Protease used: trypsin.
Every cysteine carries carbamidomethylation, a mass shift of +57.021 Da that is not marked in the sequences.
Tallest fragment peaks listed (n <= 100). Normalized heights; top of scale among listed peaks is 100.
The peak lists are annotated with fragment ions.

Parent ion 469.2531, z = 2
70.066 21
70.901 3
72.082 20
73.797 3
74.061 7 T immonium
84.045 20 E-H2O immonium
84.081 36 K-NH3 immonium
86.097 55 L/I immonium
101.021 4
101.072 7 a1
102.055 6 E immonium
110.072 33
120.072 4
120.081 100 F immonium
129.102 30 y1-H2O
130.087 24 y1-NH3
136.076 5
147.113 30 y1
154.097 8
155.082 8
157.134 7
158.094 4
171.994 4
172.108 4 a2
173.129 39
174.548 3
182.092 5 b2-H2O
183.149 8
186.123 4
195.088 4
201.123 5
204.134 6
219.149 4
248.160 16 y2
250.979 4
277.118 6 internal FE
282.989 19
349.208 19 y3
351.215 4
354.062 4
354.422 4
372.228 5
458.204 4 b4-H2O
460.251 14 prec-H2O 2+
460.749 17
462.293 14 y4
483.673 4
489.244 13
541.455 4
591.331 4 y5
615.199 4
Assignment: QAFEITTK
Posterior probability: 0.98
Runners-up: none
Modifications: none
Precursor mass error: +0.0 ppm
Bonds covered: 5 of 7
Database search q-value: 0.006
Protein: UDP-N-acetylglucosamine 1-carboxyvinyltransferase (murA, P56189)
Species: Helicobacter pylori
Precursor neutral mass: 936.492 Da